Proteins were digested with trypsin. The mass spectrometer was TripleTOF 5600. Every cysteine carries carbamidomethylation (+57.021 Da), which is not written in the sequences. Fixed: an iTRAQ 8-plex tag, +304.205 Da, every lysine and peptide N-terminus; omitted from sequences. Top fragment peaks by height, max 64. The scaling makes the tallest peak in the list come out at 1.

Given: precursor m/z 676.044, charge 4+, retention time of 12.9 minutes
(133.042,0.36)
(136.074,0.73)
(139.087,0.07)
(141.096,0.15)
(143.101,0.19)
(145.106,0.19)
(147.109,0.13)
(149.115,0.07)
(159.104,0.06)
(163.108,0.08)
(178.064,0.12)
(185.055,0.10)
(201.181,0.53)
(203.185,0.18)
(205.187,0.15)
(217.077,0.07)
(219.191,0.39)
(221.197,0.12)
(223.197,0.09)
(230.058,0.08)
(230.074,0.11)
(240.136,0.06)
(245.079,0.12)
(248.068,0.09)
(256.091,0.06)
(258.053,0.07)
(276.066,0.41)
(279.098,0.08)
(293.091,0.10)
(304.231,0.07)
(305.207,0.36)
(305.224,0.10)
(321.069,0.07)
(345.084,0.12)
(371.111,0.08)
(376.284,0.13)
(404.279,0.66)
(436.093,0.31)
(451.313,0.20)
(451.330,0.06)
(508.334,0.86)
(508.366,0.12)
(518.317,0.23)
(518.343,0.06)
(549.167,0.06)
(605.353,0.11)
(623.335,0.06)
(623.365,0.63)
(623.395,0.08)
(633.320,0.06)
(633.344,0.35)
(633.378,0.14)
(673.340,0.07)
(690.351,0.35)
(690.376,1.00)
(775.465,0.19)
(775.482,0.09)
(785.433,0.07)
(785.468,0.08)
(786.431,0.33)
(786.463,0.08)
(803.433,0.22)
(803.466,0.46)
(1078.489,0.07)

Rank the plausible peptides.
VNDGICDCCDGTDEYDGK (confident, 99%)

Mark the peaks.
y1 at 451.313, y2 at 508.334, y3 at 623.365, y4 at 786.431, b1 at 404.279, b2 at 518.317, b3 at 633.344, b4 at 690.376, b5 at 803.466, b4-NH3 at 673.340, b5-H2O at 785.433, a1 at 376.284, a3 at 605.353, YD internal at 279.098, CC internal at 321.069, CDC internal at 436.093, imm. C(cam) at 133.042, imm. Y at 136.074

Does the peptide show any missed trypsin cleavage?
It has none.